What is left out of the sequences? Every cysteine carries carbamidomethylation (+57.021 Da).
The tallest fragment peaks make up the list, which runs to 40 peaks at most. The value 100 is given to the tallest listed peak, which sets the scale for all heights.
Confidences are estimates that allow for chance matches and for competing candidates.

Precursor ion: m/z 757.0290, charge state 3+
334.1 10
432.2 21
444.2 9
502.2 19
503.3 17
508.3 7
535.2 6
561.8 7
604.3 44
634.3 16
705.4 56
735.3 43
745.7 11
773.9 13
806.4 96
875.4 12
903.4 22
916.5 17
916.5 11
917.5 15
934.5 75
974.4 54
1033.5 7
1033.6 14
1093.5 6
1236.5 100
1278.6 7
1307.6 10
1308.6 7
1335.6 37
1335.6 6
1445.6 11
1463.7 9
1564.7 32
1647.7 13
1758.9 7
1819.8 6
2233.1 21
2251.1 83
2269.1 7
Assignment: FAEGQATVSM(ox)SVAALPSSSQER (confidence 0.60)
Observed mass: 2268.065 Da
Ion assignments:
  432.2 y3
  502.2 y4-NH3
  604.3 b6
  705.4 b7
  773.9 y15-H2O++
  903.4 y8
  974.4 y9
  1278.6 b13-NH3
  1564.7 y15
  1647.7 y16-H2O
  1819.8 b19-H2O

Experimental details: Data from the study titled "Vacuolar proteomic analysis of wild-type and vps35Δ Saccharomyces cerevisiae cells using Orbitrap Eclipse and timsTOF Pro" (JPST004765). Organism(s): Saccharomyces cerevisiae. The sample: strain: BY4741; material: isolated vacuoles; genotype: vps35 deletion; time: stationary phase. enzyme=trypsin. Expect fragment mass errors of up to 0.5 m/z.